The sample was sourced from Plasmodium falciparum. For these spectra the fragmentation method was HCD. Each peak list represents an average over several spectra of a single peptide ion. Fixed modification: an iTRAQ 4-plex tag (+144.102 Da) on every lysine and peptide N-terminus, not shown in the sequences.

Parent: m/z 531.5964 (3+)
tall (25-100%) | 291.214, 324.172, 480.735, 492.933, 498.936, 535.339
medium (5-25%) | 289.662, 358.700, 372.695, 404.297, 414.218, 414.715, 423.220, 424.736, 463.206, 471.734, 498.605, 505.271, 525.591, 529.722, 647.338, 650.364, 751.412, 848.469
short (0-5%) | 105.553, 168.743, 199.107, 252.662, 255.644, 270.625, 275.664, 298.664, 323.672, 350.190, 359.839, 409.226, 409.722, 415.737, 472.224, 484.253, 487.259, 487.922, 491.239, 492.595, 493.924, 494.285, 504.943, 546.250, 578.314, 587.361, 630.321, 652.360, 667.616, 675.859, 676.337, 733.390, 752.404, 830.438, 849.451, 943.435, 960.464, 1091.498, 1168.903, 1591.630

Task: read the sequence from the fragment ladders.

In neutral form, the 3+ precursor at m/z 531.5964 has a mass of 1591.767 Da.

The y ions, taken from the C-terminus, build up from water plus a proton (19.018):
y1 291.214: +272.196 = K(+144.10)
y2 404.297: +113.083 = L/I
y3 535.339: +131.042 = M
y4 650.364: +115.025 = D
y5 751.412: +101.048 = T
y6 848.469: +97.057 = P
What is left from the last y ion to MH+: 744.31 = unidentified residues

These steps get as far as <744.31>PTDMLK, leaving the gaps open. L stands for leucine or isoleucine, which have the same mass.

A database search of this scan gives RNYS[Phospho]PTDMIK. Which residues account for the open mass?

Gap 744.31 -> [iTRAQ4plex]-RNYS[Phospho] (744.308)
Total: 1591.767 Da calculated, 1591.767 Da from the precursor.

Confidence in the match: firm, 99%
What each peak is:
internal PT 199.11
b3++ 289.66
y1 291.21
b4-H3PO4++ 324.17
b5-H3PO4++ 372.70
y2 404.30
y6-H2O++ 415.74
b6-H3PO4++ 423.22
y6++ 424.74
b6-H2O++ 463.21
b7-H3PO4++ 480.74
precursor-H3PO4+++ 498.94
precursor-H2O+++ 525.59
b7++ 529.72
y3 535.34
b8-H3PO4++ 546.25
b3 578.31
b4-H3PO4 647.34
y4 650.36
y5 751.41
y5 isotope 752.40
y6 848.47
b7-H3PO4 960.46
b8-H3PO4 1091.50